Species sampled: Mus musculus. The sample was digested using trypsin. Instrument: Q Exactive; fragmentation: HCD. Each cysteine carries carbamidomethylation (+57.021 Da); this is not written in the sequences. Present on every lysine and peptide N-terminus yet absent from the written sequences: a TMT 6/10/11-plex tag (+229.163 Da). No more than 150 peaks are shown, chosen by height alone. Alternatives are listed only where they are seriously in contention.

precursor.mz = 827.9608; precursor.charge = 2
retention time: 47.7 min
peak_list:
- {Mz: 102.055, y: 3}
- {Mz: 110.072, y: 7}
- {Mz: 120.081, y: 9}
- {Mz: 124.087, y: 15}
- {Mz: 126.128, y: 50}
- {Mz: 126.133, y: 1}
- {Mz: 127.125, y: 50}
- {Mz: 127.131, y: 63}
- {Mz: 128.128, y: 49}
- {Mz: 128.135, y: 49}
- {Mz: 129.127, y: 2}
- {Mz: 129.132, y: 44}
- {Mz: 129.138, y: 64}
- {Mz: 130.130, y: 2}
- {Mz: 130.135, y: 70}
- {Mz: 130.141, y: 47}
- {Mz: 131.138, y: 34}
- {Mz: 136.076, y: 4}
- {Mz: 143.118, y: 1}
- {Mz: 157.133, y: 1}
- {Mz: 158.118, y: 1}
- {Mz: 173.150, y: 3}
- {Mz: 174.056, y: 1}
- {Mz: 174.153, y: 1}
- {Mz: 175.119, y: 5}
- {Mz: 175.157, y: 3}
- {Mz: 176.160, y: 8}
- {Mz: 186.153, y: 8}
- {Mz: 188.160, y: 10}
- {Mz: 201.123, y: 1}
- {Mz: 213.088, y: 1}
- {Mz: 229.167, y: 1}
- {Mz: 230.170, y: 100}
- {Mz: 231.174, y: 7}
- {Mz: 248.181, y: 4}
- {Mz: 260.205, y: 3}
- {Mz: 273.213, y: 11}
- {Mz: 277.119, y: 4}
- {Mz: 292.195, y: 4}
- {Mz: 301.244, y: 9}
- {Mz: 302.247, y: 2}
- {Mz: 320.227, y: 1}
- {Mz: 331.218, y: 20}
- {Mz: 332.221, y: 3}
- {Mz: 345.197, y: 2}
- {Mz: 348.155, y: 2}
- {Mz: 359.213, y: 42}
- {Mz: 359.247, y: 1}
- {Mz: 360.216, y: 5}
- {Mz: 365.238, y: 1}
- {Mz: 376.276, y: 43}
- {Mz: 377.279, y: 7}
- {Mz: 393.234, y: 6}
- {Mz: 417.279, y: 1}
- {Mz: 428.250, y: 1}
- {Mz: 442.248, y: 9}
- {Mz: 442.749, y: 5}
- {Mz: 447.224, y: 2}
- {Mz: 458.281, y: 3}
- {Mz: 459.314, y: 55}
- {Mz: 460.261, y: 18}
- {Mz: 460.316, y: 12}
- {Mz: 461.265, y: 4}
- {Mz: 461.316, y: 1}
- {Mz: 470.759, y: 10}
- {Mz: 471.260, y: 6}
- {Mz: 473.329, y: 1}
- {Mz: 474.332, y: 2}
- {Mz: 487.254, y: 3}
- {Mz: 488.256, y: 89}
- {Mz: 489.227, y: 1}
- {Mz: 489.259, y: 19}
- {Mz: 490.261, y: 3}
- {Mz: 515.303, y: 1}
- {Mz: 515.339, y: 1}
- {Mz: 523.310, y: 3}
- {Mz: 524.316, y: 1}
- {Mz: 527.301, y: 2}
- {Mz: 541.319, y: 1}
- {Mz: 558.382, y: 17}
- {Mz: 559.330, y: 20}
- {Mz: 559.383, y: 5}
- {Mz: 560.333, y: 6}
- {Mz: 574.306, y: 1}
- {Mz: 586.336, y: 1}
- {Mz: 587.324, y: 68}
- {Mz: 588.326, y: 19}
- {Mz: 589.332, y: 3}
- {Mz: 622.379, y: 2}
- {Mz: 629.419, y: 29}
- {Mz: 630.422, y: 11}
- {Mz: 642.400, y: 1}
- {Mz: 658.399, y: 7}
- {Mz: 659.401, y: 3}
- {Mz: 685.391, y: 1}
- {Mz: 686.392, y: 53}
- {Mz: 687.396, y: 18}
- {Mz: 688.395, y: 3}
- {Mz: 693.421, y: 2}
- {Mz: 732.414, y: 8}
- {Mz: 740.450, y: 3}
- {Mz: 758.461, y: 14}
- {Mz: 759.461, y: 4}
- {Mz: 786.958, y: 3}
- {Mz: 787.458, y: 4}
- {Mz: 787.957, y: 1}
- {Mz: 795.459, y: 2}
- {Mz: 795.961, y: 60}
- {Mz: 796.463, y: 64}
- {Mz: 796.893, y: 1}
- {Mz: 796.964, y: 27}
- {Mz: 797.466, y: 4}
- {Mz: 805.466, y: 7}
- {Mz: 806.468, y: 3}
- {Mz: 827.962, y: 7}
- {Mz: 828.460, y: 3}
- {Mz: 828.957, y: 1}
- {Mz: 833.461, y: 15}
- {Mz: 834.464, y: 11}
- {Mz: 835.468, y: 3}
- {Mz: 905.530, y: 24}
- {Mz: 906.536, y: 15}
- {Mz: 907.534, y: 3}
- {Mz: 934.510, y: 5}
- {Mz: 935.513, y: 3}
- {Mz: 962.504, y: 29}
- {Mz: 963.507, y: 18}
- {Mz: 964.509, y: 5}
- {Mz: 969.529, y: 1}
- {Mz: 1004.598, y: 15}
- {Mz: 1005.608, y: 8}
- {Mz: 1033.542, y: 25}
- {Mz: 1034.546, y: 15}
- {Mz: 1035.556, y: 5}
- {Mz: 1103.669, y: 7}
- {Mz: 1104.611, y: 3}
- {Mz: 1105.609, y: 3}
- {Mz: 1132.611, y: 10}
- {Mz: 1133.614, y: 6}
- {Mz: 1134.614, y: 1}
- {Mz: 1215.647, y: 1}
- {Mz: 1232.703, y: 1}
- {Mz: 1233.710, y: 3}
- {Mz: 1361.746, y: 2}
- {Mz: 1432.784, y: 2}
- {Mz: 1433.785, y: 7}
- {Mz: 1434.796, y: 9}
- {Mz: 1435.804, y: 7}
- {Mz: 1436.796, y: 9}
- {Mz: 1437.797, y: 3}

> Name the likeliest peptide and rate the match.
EEVVFEAVM[Oxidation]K [secure]

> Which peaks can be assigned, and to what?
376.28 y1; 523.31 y2; 622.38 y3; 693.42 y4; 969.53 y6; 359.21 b1; 488.26 b2; 587.32 b3; 686.39 b4; 833.46 b5; 962.50 b6; 1033.54 b7; 1132.61 b8; 359.25 y1-NH3; 459.31 y2-CH4SO; 558.38 y3-CH4SO; 629.42 y4-CH4SO; 758.46 y5-CH4SO; 905.53 y6-CH4SO; 1004.60 y7-CH4SO; 1103.67 y8-CH4SO; 1232.70 y9-CH4SO; 1215.65 b9-CH4SO; 331.22 a1; 460.26 a2; 559.33 a3; 658.40 a4; 805.47 a5; 934.51 a6; 1104.61 a8; 795.96 precursor-CH4SO++; 827.96 precursor++; 277.12 internal FE; 348.16 internal FEA; 447.22 internal VFEA; 102.06 imm. E; 120.08 imm. F; 230.17 cleaved tag; 126.13 reporter; 126.13 reporter; 127.13 reporter; 127.13 reporter; 128.13 reporter; 128.14 reporter; 129.13 reporter; 129.13 reporter; 129.14 reporter; 130.13 reporter; 130.14 reporter; 130.14 reporter; 131.14 reporter; 231.17 cleaved tag iso1; 332.22 a1 iso1; 360.22 b1 iso1; 377.28 y1 iso1; 460.32 y2-CH4SO iso1; 461.27 a2 iso1; 461.32 y2-CH4SO iso2; 489.26 b2 iso1; 490.26 b2 iso2; 524.32 y2 iso1; 559.38 y3-CH4SO iso1; 560.33 a3 iso1; 588.33 b3 iso1; 589.33 b3 iso2; 630.42 y4-CH4SO iso1; 659.40 a4 iso1; 687.40 b4 iso1; 688.40 b4 iso2; 759.46 y5-CH4SO iso1; 796.46 precursor-CH4SO++ iso1; 796.96 precursor-CH4SO++ iso2; 797.47 precursor-CH4SO++ iso3; 806.47 a5 iso1; 828.46 precursor++ iso1; 828.96 precursor++ iso2; 834.46 b5 iso1; 835.47 b5 iso2; 906.54 y6-CH4SO iso1; 907.53 y6-CH4SO iso2; 935.51 a6 iso1; 963.51 b6 iso1; 964.51 b6 iso2; 1005.61 y7-CH4SO iso1; 1034.55 b7 iso1; 1035.56 b7 iso2; 1105.61 a8 iso1; 1133.61 b8 iso1; 1134.61 b8 iso2

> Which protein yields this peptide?
Kelch-like protein 41 (Klhl41, A2AUC9), residues 193 to 202.

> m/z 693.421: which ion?
At m/z 693.421 the ion is y4, which denotes the last 4 residues (AVMK), charge 1+.

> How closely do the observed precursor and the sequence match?
That is an error of +1.0 ppm, since the calculated m/z is 827.9599.